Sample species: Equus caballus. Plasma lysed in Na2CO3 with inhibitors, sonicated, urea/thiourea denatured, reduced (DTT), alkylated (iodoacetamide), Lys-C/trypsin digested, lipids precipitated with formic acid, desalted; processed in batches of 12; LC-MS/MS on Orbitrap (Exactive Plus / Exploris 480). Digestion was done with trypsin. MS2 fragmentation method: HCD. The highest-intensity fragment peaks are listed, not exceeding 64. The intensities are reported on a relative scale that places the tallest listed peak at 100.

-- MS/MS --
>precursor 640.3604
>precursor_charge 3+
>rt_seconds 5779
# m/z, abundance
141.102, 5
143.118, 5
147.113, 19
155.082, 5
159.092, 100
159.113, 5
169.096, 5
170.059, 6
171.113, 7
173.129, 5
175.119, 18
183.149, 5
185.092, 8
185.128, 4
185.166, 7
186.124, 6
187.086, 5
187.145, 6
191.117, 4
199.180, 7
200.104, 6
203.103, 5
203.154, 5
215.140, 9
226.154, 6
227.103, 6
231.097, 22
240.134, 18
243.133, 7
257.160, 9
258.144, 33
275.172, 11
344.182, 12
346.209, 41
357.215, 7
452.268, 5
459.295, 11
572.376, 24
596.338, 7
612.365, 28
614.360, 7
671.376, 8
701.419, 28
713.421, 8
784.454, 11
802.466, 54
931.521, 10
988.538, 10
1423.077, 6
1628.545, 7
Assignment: LKDKEVAFWTELLAQK
Probability correct: 0.99
Precursor mass error: +1.5 ppm
Bonds covered: 11 of 15
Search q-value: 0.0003
Observed mass: 1918.059 Da
Stretches of unproven order: L1-D3, K4-V6
Fragment assignments: 143.118 int(VA-CO), 147.113 y1, 159.092 W immonium, 171.113 int(VA), 185.128 int(LA), 200.104 int(AQ), 203.103 int(TE-CO), 215.140 int(EL-CO), 231.097 int(TE), 243.133 int(EL), 257.160 y2-H2O, 258.144 y2-NH3, 275.172 y2, 344.182 int(TEL), 346.209 y3, 357.215 b3, 459.295 y4, 572.376 y5, 596.338 b5-H2O, 701.419 y6, 713.421 b6, 784.454 b7, 802.466 y7, 931.521 b8, 988.538 y8